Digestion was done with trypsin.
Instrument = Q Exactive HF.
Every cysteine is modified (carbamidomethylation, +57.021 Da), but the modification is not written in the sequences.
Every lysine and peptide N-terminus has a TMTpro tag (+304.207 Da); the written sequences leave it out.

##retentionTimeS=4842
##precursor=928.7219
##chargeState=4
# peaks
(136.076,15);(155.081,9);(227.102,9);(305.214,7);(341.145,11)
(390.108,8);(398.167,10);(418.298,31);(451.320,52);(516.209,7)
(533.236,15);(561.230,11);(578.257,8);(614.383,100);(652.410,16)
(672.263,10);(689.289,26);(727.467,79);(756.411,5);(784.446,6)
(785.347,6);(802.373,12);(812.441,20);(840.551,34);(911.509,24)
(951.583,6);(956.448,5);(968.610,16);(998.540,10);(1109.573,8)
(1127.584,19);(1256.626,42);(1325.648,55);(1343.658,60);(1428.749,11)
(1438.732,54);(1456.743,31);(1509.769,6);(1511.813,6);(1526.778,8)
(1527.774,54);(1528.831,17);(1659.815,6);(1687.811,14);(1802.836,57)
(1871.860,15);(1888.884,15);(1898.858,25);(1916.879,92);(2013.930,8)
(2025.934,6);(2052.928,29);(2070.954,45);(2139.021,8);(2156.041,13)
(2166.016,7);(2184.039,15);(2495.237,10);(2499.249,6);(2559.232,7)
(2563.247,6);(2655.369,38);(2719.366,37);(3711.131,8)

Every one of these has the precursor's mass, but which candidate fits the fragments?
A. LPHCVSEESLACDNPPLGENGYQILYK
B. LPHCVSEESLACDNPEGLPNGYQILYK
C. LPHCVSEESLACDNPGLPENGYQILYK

C - LPHCVSEESLACDNPGLPENGYQILYK. The matched b and y ions number 19 for A, 19 for B and 22 for C.

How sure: 99%
Marked peaks:
Imm-Y: 136.076
int(PG): 155.081
int(PE): 227.102
cleaved tag: 305.214
int(PEN): 341.145
int(CDN): 390.108
int(PENG): 398.167
b1: 418.298
y1: 451.320
int(PENGY): 561.230
y2: 614.383
b3: 652.410
int(PENGYQ): 689.289
y3: 727.467
y10-NH3++: 756.411
a4: 784.446
b4: 812.441
y4: 840.551
b5: 911.509
y5-NH3: 951.583
y5: 968.610
b6: 998.540
b7-H2O: 1109.573
b7: 1127.584
b8: 1256.626
b9-H2O: 1325.648
b9: 1343.658
a10: 1428.749
b10-H2O: 1438.732
b10: 1456.743
b11-H2O: 1509.769
y10-NH3: 1511.813
b11: 1527.774
y10: 1528.831
a12: 1659.815
b12: 1687.811
b13: 1802.836
a14: 1888.884
b14-H2O: 1898.858
b14: 1916.879
b15: 2013.930
b16-H2O: 2052.928
b16: 2070.954
a17: 2156.041
b17-H2O: 2166.016
b17: 2184.039